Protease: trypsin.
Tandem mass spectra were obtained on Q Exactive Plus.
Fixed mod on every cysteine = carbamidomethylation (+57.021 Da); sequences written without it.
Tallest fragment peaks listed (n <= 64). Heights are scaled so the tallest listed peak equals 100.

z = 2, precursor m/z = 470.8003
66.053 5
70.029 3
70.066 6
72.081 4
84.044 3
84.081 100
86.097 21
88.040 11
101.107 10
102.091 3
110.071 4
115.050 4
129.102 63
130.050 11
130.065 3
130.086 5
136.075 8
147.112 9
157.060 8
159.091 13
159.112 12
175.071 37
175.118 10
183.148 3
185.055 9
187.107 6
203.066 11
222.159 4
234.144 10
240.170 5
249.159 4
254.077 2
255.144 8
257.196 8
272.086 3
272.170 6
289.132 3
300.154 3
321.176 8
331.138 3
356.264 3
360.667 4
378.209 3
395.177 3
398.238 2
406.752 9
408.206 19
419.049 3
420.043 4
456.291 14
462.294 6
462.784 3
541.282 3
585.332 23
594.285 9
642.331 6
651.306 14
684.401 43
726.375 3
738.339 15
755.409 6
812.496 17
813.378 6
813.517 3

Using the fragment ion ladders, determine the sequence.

The precursor appears at m/z 470.8003 with charge 2+; its neutral mass is 939.586 Da.

Take water plus a proton (19.018) as the start and read the y series from the C-terminus:
y1 175.118: +156.100 = R
y2 272.170: +97.052 = P
y4 456.291: +184.121 = tentatively A + L/I, order unknown
y5 585.332: +129.041 = E
y6 684.401: +99.069 = V
y7 812.496: +128.095 = K
Beyond the last y ion, up to the whole peptide (MH+): 128.10 = K

b series (read from the N-terminus; start 1.007, a proton):
b2 257.196: +256.189 = perhaps K + K
b3 356.264: +99.068 = V

Combined: KKVE[gap 184.121]PR. These steps give only the mass of each gap.

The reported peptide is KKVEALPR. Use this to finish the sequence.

The gap of 184.121 is AL, calculated 184.121.
Total: 939.587 Da calculated, 939.586 Da from the precursor.

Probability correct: 99%
Peak annotations: 175.12 (y1), 272.17 (y2), 456.29 (y4), 585.33 (y5), 684.40 (y6), 812.50 (y7), 406.75 (y7++), 257.20 (b2), 356.26 (b3), 255.14 (y2-NH3), 398.24 (y7-NH3++), 240.17 (b2-NH3), 101.11 (a1), 300.15 (internal VEA), 70.07 (Imm-P), 72.08 (Imm-V), 84.04 (Imm-E-H2O), 84.08 (Imm-K-NH3), 86.10 (Imm-L/I)